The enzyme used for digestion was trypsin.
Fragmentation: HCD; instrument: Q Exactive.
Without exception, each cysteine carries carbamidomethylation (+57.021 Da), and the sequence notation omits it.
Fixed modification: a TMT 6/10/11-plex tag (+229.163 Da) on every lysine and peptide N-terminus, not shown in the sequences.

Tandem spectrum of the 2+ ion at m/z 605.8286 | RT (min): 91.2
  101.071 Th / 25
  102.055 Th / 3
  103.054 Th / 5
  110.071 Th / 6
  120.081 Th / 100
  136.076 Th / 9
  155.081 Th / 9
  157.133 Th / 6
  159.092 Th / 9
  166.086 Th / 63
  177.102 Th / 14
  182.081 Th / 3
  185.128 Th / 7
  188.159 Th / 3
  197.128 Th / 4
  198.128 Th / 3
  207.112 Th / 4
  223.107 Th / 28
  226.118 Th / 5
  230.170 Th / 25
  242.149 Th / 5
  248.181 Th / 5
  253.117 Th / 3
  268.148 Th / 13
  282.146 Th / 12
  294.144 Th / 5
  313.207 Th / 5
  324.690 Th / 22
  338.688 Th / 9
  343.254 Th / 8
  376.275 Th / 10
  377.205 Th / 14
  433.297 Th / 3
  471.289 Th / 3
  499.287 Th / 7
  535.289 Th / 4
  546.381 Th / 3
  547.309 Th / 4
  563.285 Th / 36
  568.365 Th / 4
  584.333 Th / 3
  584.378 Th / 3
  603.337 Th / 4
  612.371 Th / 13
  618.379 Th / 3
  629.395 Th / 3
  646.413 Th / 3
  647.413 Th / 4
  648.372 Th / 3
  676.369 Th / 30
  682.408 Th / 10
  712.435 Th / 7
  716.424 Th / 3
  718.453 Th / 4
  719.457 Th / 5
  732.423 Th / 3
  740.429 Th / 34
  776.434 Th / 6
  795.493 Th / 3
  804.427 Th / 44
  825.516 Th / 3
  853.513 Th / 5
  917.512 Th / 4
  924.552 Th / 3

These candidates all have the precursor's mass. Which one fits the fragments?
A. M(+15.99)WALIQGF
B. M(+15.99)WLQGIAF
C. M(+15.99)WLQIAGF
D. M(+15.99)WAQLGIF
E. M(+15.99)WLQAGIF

The answer is C. Matched ions (b and y): 5 for A, 7 for B, 10 for C, 4 for D and 7 for E.

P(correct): 0.99
Assignments: {"101.071": "imm Q", "120.081": "imm F", "157.133": "internal-IA-CO", "159.092": "imm W", "166.086": "y(1)", "185.128": "internal-IA", "223.107": "y(2)", "230.170": "whole tag", "242.149": "internal-LQ", "294.144": "y(3)", "377.205": "b(1)", "499.287": "b(2)-CH4SO", "535.289": "y(5)", "563.285": "b(2)", "612.371": "b(3)-CH4SO", "648.372": "y(6)", "676.369": "b(3)", "740.429": "b(4)-CH4SO", "776.434": "a(4)", "804.427": "b(4)", "853.513": "b(5)-CH4SO", "917.512": "b(5)", "924.552": "b(6)-CH4SO"}